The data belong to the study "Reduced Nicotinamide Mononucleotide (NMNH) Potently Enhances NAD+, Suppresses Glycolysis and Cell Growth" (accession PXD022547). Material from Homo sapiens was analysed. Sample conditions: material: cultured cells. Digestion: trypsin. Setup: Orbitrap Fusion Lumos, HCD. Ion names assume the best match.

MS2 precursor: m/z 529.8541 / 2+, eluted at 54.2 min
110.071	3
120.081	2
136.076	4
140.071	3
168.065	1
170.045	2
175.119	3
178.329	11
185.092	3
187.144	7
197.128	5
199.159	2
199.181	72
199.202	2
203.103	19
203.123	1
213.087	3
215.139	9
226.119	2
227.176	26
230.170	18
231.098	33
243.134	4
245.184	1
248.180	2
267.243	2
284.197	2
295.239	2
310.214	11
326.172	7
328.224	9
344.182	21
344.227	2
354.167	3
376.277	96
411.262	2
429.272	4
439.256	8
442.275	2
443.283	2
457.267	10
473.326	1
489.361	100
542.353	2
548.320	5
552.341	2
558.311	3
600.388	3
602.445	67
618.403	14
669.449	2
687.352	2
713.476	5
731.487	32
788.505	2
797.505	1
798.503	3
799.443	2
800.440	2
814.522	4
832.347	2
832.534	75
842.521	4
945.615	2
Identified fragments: y1 376.277; y2 489.361; y3 602.445; y4 731.487; y6 945.615; b2 215.139; b3 328.224; b4 457.267; y4-H2O 713.476; b2-H2O 197.128; b3-H2O 310.214; b4-H2O 439.256; b5-H2O 552.341; a2 187.144; a4 429.272; int IL-CO 199.181; int IL 227.176; int IE 243.134; int TIE-H2O 326.172; int TIE 344.182; whole tag 230.170
Rank 1: ITIEILK[TMT6plex]
Match confidence: moderate, 80%
Alternative assignments: LTLEILK[TMT6plex] - very low, 5%; ITLELIK[TMT6plex] - very low, 5%; ITLELLK[TMT6plex] - very low, 5%
Measured neutral mass: 1057.694 Da